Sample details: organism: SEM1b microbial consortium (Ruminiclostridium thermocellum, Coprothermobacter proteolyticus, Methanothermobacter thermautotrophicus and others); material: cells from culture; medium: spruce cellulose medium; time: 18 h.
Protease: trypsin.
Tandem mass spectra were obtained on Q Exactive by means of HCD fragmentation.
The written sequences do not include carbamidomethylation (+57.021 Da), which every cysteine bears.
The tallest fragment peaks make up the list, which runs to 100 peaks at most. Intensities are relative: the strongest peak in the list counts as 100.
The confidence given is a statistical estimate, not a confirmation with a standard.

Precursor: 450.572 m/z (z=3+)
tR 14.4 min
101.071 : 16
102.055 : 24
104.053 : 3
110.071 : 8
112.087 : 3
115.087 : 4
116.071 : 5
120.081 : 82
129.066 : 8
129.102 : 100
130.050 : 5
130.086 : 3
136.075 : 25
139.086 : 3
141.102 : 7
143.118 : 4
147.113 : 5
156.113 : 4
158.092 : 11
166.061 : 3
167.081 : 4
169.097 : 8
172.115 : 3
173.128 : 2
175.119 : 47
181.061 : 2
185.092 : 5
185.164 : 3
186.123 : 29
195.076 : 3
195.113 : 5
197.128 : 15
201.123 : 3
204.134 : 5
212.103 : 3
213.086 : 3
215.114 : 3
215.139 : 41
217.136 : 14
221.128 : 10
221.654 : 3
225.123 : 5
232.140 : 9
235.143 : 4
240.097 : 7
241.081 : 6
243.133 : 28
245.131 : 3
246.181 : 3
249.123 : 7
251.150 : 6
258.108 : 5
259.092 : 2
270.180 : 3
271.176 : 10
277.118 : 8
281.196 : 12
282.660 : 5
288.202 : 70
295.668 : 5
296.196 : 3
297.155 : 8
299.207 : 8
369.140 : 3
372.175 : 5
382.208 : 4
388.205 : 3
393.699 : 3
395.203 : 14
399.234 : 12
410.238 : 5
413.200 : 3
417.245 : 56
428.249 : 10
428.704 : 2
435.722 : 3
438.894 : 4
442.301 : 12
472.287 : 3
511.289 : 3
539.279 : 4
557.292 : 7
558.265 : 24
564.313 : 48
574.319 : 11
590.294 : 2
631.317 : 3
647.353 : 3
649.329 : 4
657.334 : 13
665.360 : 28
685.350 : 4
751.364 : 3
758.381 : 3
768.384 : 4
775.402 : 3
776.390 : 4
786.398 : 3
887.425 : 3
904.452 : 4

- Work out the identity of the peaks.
  175.119: y1, 288.202: y2, 417.245: y3, 564.313: y4, 282.660: y4²⁺, 665.360: y5, 186.123: b2, 299.207: b3, 428.249: b4, 557.292: b5, 685.350: b6, 786.398: b7, 393.699: b7²⁺, 158.092: y1-NH3, 271.176: y2-NH3, 399.234: y3-H2O, 647.353: y5-H2O, 775.402: y6-H2O, 776.390: y6-NH3, 388.205: y6-H2O²⁺, 904.452: y7-H2O, 169.097: b2-NH3, 281.196: b3-H2O, 141.102: b3-H2O²⁺, 410.238: b4-H2O, 539.279: b5-H2O, 768.384: b7-H2O, 215.139: int LE-CO, 221.128: int TF-CO, 225.123: int LE-H2O, 240.097: int EQ-H2O, 241.081: int EE-H2O, 243.133: int LE, 249.123: int TF, 258.108: int EQ, 259.092: int EE, 277.118: int FE, 372.175: int LEE, 101.071: Imm-Q, 102.055: Imm-E, 112.087: Imm-R-NH3, 120.081: Imm-F

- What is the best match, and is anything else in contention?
  1. GKLEEQTFEIR (prob. 0.99)

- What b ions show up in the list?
  b2, b3, b4, b5, b6 and b7.